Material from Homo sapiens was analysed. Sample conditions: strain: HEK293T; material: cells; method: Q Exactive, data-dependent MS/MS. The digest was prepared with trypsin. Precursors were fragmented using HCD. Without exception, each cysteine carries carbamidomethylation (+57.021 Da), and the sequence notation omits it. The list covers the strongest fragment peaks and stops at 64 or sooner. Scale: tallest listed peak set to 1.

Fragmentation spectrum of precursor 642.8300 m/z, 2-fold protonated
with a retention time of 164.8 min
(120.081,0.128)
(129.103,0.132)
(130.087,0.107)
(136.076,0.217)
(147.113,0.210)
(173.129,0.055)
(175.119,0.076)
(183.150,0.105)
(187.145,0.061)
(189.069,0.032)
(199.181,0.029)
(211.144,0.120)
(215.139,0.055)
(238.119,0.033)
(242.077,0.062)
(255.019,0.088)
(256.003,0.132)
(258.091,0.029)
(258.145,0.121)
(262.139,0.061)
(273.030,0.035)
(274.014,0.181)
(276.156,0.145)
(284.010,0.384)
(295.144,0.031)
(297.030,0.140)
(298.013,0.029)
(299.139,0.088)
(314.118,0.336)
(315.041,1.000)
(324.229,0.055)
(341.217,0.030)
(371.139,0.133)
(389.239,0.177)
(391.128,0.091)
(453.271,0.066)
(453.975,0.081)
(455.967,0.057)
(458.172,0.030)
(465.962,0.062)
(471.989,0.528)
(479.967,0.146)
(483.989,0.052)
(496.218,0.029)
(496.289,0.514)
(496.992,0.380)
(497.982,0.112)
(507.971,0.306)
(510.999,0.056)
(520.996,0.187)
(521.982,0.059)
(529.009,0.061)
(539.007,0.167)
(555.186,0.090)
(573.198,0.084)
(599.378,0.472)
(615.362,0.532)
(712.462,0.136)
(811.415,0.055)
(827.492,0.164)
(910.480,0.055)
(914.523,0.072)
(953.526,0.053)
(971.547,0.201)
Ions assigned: y1 +K at 147.113, y2 +E at 276.156, y3 +I at 389.239, y5 +PI at 599.378, y6 +L at 712.462, y7 +D at 827.492, y8 +S at 914.523, y9 +G at 971.547, b3 +(-17.03)-QAM at 314.118, b4 +G at 371.139, b5 +S at 458.172, b6 +D at 573.198, y1-H2O at 129.103, y1-NH3 at 130.087, y2-H2O at 258.145, y9-H2O at 953.526, b6-H2O at 555.186, int. LPI at 324.229, int. MGSD at 391.128, int. PIIE at 453.271
Peptide call: (-17.03)-QAMGSDLPIIEK
Assignment confidence: near certain
Modifications: cyclisation to pyroglutamate on the N-terminus; Intensity explained: 30%; Cleavages seen: 8 of 11; From protein: Phosphatidylinositide phosphatase SAC2 (INPP5F, Q9Y2H2); Protein positions: 735-746; Organism: Homo sapiens; Measured neutral mass: 1283.645 Da; Stretches of unproven order: Q1-M3, P8-I9